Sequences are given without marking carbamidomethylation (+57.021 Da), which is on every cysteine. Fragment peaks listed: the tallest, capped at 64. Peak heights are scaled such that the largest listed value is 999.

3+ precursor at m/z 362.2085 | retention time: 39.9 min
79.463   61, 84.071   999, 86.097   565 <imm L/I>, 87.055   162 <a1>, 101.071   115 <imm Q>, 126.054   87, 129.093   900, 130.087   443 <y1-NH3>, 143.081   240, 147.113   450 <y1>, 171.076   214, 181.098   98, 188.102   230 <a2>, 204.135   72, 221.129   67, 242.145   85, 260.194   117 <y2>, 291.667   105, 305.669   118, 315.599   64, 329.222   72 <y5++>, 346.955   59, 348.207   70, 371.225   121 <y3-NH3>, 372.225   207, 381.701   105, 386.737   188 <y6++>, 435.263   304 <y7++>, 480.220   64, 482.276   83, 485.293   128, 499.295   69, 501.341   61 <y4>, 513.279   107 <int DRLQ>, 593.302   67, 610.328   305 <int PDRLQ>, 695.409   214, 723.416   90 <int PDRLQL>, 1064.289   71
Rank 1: NTPDRLQLK (confidence 99%)
Modifications: none; Molecular formula: C46H81N15O15; Monoisotopic mass: 1083.6037 Da; Error: +0.0 ppm; Matched intensity: 44%; Bonds covered: 6 of 8; Species: Streptococcus pneumoniae; Stretches of unproven order: N1-T2, L6-Q7

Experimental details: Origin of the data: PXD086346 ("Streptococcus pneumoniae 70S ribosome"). Taxonomy: Streptococcus pneumoniae TIGR4. Conditions of this sample: strain: TIGR4; material: purified 70S ribosome; extract: in-gel trypsin digest, three gel slices. The digest was prepared with trypsin. Recorded on Q Exactive HF.